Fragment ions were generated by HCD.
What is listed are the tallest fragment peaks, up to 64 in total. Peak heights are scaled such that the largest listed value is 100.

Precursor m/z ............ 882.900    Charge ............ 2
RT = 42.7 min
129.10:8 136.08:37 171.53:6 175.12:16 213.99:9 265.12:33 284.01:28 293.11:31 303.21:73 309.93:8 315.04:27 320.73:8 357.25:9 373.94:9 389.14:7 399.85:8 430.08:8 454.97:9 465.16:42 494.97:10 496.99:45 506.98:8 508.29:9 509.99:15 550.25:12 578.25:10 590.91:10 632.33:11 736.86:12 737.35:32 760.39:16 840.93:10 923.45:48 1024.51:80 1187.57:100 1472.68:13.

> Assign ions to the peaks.
175.12  y1 +R
303.21  y2 +K
632.33  y5 +DVD
760.39  y6 +Q
923.45  y7 +Y
1024.51  y8 +T
1187.57  y9 +Y
736.86  y12++ +GDI
293.11  b2 +YE
465.16  b4 +GD
578.25  b5 +I
265.12  a2
550.25  a5
136.08  imm(Y)

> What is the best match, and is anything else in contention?
  YEGDIYTYQDVDKR 0.90

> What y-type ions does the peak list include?
y1, y2, y5, y6, y7, y8, y9 and y12.

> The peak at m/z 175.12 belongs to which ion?
m/z 175.12 corresponds to y1, i.e. the last residue (R), charge 1+.

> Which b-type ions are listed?
b2, b4 and b5.